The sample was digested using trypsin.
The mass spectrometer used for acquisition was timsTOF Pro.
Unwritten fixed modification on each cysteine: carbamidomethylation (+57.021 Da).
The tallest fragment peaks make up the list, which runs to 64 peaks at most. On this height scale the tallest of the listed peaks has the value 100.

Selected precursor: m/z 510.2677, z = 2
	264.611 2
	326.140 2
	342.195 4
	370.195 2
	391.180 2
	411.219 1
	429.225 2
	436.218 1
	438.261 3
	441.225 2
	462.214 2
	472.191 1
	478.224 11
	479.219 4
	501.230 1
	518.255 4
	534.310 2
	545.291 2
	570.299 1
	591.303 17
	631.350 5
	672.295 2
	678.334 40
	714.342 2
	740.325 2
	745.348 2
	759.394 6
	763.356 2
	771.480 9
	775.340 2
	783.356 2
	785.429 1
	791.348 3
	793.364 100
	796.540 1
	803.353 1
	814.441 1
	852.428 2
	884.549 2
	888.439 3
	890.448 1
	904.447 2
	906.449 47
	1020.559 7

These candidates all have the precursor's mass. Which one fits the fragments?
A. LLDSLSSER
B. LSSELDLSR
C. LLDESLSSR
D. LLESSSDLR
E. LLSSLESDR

LLDSLSSER (A).

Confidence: almost certain, 99%
Fragment assignments: 793.364 y(7); 906.449 y(8); 678.334 y(6); 591.303 y(5); 478.224 y(4); 342.195 b(3); 888.439 y(8)-H2O; 429.225 b(4); 411.219 b(4)-H2O